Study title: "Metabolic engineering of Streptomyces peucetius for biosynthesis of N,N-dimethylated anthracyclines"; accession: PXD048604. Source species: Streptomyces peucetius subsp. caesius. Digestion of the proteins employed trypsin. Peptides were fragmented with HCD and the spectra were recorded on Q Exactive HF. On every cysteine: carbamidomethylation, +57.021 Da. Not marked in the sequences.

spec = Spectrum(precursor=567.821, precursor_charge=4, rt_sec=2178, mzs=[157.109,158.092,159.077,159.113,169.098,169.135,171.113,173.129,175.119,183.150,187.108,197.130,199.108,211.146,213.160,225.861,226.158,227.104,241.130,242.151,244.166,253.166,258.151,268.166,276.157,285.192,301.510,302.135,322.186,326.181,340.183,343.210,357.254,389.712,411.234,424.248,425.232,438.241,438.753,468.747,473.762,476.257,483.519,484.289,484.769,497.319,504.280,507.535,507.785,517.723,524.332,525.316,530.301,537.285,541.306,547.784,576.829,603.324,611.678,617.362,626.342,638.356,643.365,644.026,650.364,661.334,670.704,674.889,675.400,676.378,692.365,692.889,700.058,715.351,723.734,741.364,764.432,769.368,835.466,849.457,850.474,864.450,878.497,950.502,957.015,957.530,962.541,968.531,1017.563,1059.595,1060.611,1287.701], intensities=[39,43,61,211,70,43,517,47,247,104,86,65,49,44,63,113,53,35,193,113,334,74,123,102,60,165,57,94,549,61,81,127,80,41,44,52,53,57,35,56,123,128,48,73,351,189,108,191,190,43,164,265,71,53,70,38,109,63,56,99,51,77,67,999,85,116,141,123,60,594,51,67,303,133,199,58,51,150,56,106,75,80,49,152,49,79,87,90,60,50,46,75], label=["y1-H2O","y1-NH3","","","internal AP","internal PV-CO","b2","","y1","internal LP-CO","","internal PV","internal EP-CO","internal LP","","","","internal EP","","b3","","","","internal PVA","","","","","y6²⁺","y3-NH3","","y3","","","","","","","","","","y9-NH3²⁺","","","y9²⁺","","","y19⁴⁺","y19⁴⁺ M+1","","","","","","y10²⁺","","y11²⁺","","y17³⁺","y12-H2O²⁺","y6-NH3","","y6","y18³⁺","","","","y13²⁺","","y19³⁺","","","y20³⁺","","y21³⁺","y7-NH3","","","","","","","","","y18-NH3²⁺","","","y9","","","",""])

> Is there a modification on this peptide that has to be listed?
No, none to report.

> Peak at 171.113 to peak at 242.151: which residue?
The gap amounts to 71.038; the matching residue is alanine (A) at residue mass 71.037.

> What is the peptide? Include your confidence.
1) VAAPPAQREPVALPIDSGRPAR [0.99]